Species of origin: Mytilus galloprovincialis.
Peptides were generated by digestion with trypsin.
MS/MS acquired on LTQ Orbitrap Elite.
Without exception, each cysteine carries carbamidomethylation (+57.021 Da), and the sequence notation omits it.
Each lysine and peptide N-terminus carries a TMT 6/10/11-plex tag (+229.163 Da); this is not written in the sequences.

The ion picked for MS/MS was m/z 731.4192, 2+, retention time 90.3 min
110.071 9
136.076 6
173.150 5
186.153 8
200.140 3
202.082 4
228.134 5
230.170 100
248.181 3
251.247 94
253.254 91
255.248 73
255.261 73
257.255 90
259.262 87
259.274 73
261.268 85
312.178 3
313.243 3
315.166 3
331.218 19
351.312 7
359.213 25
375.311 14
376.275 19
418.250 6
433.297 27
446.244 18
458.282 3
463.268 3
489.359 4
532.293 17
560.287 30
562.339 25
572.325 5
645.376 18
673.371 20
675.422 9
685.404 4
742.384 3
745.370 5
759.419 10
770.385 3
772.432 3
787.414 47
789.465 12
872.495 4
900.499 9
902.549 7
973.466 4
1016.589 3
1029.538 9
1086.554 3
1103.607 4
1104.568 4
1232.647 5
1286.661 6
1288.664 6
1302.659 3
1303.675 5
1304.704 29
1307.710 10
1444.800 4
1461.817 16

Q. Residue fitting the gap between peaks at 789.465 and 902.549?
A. The difference is 113.084, which corresponds to leucine or isoleucine (L/I), residue mass 113.084.

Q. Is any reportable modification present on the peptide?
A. No, nothing to report.

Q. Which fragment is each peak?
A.
- tag ion, 230.170
- SNL internal, 315.166
- a1, 331.218
- b1, 359.213
- y1, 376.275
- a2, 418.250
- y2, 433.297
- b2, 446.244
- a3, 532.293
- b3, 560.287
- y3, 562.339
- a4, 645.376
- b4, 673.371
- y4, 675.422
- a5, 759.419
- b5-NH3, 770.385
- y5-NH3, 772.432
- b5, 787.414
- y5, 789.465
- b6, 900.499
- y6, 902.549
- y7, 1016.589
- b7, 1029.538
- b8, 1086.554

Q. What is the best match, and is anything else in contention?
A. ESNLNIEGK (99%)

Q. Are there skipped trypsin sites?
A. No missed cleavages.

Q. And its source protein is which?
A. Vitellinogen open beta-sheet domain-containing protein (MGAL_10B011716, A0A8B6HL13), residues 2181 to 2189; number of other genes with the same peptide: 2.